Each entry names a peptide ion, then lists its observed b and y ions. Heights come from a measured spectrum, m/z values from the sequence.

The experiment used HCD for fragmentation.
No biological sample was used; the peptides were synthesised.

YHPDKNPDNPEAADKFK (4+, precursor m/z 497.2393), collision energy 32
147.1128 <6%> y1
211.6417 <1%> y3(2+)
269.1552 <1%> y4(2+)
294.1812 <10%> y2
301.1295 <100%> b2
304.6738 <5%> y5(2+)
340.1923 <7%> y6(2+)
361.1614 <1%> b9(3+)
378.1772 <1%> b6(2+)
398.1823 <1%> b3
404.7136 <1%> y7(2+)
411.2033 <4%> y11(3+)
422.2762 <10%> y3
426.7036 <1%> b7(2+)
453.2400 <28%> y8(2+)
460.2056 <1%> b12(3+)
484.2170 <6%> b8(2+)
491.9159 <1%> y13(3+)
510.2614 <3%> y9(2+)
513.2092 <1%> b4
530.2582 <1%> y14(3+)
537.3031 <13%> y4
541.2385 <23%> b9(2+)
562.6092 <12%> y15(3+)
567.7749 <1%> y10(2+)
589.7649 <4%> b10(2+)
608.3402 <18%> y5
616.3013 <8%> y11(2+)
641.3042 <3%> b5
654.2862 <3%> b11(2+)
673.3228 <2%> y12(2+)
679.3774 <36%> y6
689.8047 <1%> b12(2+)
755.3471 <1%> b6
794.8837 <2%> y14(2+)
808.4199 <6%> y7
905.4727 <12%> y8
967.4268 <1%> b8
1019.5156 <2%> y9
1081.4697 <1%> b9
1134.5426 <1%> y10
1231.5953 <1%> y11
1345.6383 <1%> y12

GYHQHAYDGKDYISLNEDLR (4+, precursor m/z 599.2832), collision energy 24
175.1190 <7%> y1
221.0921 <3%> b2
288.2030 <75%> y2
312.1379 <10%> b5(2+)
323.6614 <12%> y5(2+)
347.6564 <27%> b6(2+)
358.1510 <6%> b3
380.2034 <9%> y6(2+)
403.2299 <17%> y3
423.7194 <8%> y7(2+)
424.8513 <2%> b11(3+)
429.1881 <11%> b7(2+)
479.2057 <9%> b12(3+)
486.2096 <3%> b4
486.7016 <6%> b8(2+)
515.2123 <1%> b9(2+)
516.9004 <27%> b13(3+)
532.2725 <34%> y4
545.9111 <18%> b14(3+)
579.2598 <7%> b10(2+)
583.6058 <21%> b15(3+)
621.6201 <15%> b16(3+)
623.2685 <10%> b5
636.7733 <9%> b11(2+)
636.9744 <2%> y16(3+)
646.3155 <100%> y5
664.6343 <7%> b17(3+)
679.6606 <4%> y17(3+)
694.3056 <5%> b6
702.9766 <30%> b18(3+)
711.8648 <4%> y12(2+)
718.3049 <20%> b12(2+)
725.3469 <20%> y18(3+)
759.3995 <27%> y6
769.3783 <7%> y13(2+)
774.8469 <28%> b13(2+)
818.3630 <38%> b14(2+)
846.4316 <66%> y7
850.9099 <17%> y14(2+)
857.3689 <4%> b7
874.9050 <16%> b15(2+)
886.4285 <5%> y15(2+)
931.9265 <3%> b16(2+)
959.5156 <3%> y8
972.3959 <3%> b8

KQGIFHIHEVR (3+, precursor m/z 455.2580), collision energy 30
175.1190 <66%> y1
257.1608 <5%> b2
270.6481 <28%> y4(2+)
274.1874 <46%> y2
327.1901 <8%> y5(2+)
356.2005 <16%> b6(2+)
395.7196 <26%> y6(2+)
403.2299 <17%> y3
469.2538 <22%> y7(2+)
525.7958 <5%> y8(2+)
540.2889 <100%> y4
554.3065 <41%> y9(2+)
574.3348 <26%> b5
618.3358 <27%> y10(2+)
653.3729 <42%> y5
790.4318 <20%> y6
937.5002 <16%> y7

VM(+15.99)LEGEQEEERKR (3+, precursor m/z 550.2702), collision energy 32
175.1190 <10%> y1
230.1611 <1%> y3(2+)
247.1111 <15%> b2
294.6824 <1%> y4(2+)
303.2139 <1%> y2
359.2037 <1%> y5(2+)
360.1952 <2%> b3
423.7250 <1%> y6(2+)
459.3150 <2%> y3
487.7543 <5%> y7(2+)
489.2378 <1%> b4
552.2756 <1%> y8(2+)
580.7864 <28%> y9(2+)
588.3576 <2%> y4
645.3077 <32%> y10(2+)
701.8497 <100%> y11(2+)
717.4002 <1%> y5
775.3674 <17%> y12(2+)
1160.5654 <1%> y9

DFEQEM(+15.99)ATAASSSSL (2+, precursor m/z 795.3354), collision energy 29
132.1019 <32%> y1
219.1339 <100%> y2
263.1026 <42%> b2
306.1660 <25%> y3
392.1452 <29%> b3
393.1980 <12%> y4
480.2300 <18%> y5
520.2038 <38%> b4
551.2672 <14%> y6
622.3043 <14%> y7
649.2464 <23%> b5
723.3519 <14%> y8
796.2818 <14%> b6
968.3666 <15%> b8
1039.4037 <26%> b9
1110.4408 <27%> b10

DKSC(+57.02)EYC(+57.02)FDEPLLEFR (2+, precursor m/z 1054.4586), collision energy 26
175.1190 <17%> y1
244.1292 <22%> b2
322.1874 <45%> y2
331.1612 <13%> b3
451.2299 <40%> y3
491.1919 <6%> b4
564.3140 <14%> y4
620.2344 <28%> b5
774.4509 <100%> y6
783.2978 <38%> b6
889.3817 <13%> y13(2+)
903.4935 <84%> y7
932.8976 <13%> y14(2+)
943.3284 <24%> b7
996.9451 <45%> y15(2+)
1018.5204 <47%> y8
1090.3969 <19%> b8
1165.5887 <38%> y9
1205.4238 <56%> b9
1325.6195 <57%> y10
1334.4664 <32%> b10
1488.6827 <30%> y11
1617.7253 <6%> y12

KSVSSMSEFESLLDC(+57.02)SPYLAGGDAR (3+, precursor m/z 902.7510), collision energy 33
175.1190 <25%> y1
246.1561 <65%> y2
315.2027 <4%> b3
460.2352 <11%> y9(2+)
475.2259 <46%> y5
546.2631 <55%> y6
600.2661 <5%> b11(2+)
620.3073 <8%> b6
659.3471 <32%> y7
822.4105 <18%> y8
836.3818 <18%> b8
919.4632 <100%> y9
983.4503 <13%> b9
1006.4952 <39%> y10
1112.4928 <10%> b10
1166.5259 <20%> y11
1199.5249 <15%> b11
1281.5529 <27%> y12
1312.6089 <12%> b12
1394.6368 <14%> y13
1540.7200 <6%> b14

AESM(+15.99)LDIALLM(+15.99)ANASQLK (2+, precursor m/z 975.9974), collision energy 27
147.1128 <10%> y1
260.1969 <11%> y2
288.1190 <11%> b3
388.2554 <7%> y3
435.1544 <11%> b4
475.2875 <20%> y4
548.2385 <18%> b5
660.3675 <17%> y6
663.2654 <38%> b6
731.4046 <24%> y7
776.3495 <32%> b7
847.3866 <31%> b8
878.4400 <58%> y8
960.4706 <20%> b9
991.5241 <64%> y9
1073.5547 <12%> b10
1104.6082 <61%> y10
1175.6453 <100%> y11
1288.7294 <29%> y12
1403.7562 <39%> y13
1516.8403 <20%> y14

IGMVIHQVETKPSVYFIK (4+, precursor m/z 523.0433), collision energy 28
147.1128 <17%> y1
171.1128 <16%> b2
260.1969 <6%> y2
401.2217 <5%> b4
427.2445 <18%> y7(2+)
474.2588 <3%> b13(3+)
504.2708 <4%> b9(2+)
525.9558 <11%> y13(3+)
541.8159 <6%> y9(2+)
563.6505 <12%> y14(3+)
570.3286 <5%> y4
596.6733 <18%> y15(3+)
606.3372 <3%> y10(2+)
640.3535 <34%> y16(3+)
655.8714 <6%> y11(2+)
659.3607 <100%> y17(3+)
667.3685 <3%> b12(2+)
710.8845 <5%> b13(2+)
719.9006 <14%> y12(2+)
756.4291 <6%> y6
779.4233 <3%> b7
788.4301 <26%> y13(2+)
844.9722 <15%> y14(2+)
853.4818 <37%> y7

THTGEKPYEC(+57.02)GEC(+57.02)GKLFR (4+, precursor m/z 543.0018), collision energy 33
175.1190 <32%> y1
239.1139 <100%> b2
310.6976 <7%> y5(2+)
322.1874 <20%> y2
340.1616 <7%> b3
390.7129 <22%> y6(2+)
435.2714 <37%> y3
483.7449 <12%> y8(2+)
505.8955 <37%> y12(3+)
526.2256 <16%> b5
548.5938 <12%> y13(3+)
563.3664 <6%> y4
563.7603 <30%> y9(2+)
610.6152 <9%> y15(3+)
620.3879 <22%> y5
628.2816 <24%> y10(2+)
644.2977 <90%> y16(3+)
654.3206 <7%> b6
709.8132 <28%> y11(2+)
758.3396 <79%> y12(2+)
780.4185 <29%> y6
822.3871 <14%> y13(2+)
966.4825 <15%> y8
1126.5132 <10%> y9

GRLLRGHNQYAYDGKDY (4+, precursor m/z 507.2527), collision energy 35
182.0812 <7%> y1
214.1299 <2%> b2
264.1647 <1%> b7(3+)
297.1081 <4%> y2
298.7032 <1%> b5(2+)
299.1294 <1%> y5(2+)
302.1790 <19%> b8(3+)
327.2139 <2%> b3
344.8652 <50%> b9(3+)
380.6610 <2%> y6(2+)
395.7434 <31%> b7(2+)
399.2196 <5%> b10(3+)
416.1796 <15%> y7(2+)
422.8987 <2%> b11(3+)
425.2031 <7%> y3
440.2980 <1%> b4
452.7648 <53%> b8(2+)
482.2245 <17%> y4
515.5954 <1%> b13(3+)
516.7941 <100%> b9(2+)
596.3991 <1%> b5
597.2515 <17%> y5
598.3258 <25%> b10(2+)
615.6432 <1%> b16(3+)
633.8444 <20%> b11(2+)
653.4205 <1%> b6
715.3760 <1%> b12(2+)
760.3148 <11%> y6
772.8895 <2%> b13(2+)
801.4002 <1%> b14(2+)
831.3519 <5%> y7
994.4153 <1%> y8

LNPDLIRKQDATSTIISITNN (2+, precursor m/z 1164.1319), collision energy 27
228.1343 <32%> b2
247.1037 <22%> y2
348.1514 <50%> y3
548.2675 <48%> y5
553.2980 <16%> b5
661.3515 <45%> y6
777.4177 <41%> b14(2+)
822.4832 <20%> b7
833.9598 <67%> b15(2+)
890.5018 <100%> b16(2+)
934.0178 <77%> b17(2+)
990.5599 <48%> b18(2+)
1041.0837 <50%> b19(2+)
1050.5684 <47%> y19(2+)
1098.1051 <90%> b20(2+)
1107.5898 <19%> y20(2+)
1193.6637 <43%> b10
1666.9122 <33%> b15
1779.9963 <44%> b16

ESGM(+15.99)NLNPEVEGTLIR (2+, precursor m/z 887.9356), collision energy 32
175.1190 <9%> y1
274.1034 <2%> b3
288.2030 <4%> y2
401.2871 <4%> y3
421.1388 <3%> b4
502.3347 <1%> y4
507.2849 <1%> y9(2+)
535.1817 <2%> b5
559.3562 <14%> y5
648.2657 <3%> b6
688.3988 <12%> y6
762.3087 <2%> b7
787.4672 <11%> y7
916.5098 <3%> y8
1013.5626 <100%> y9
1127.6055 <37%> y10
1240.6896 <8%> y11
1354.7325 <6%> y12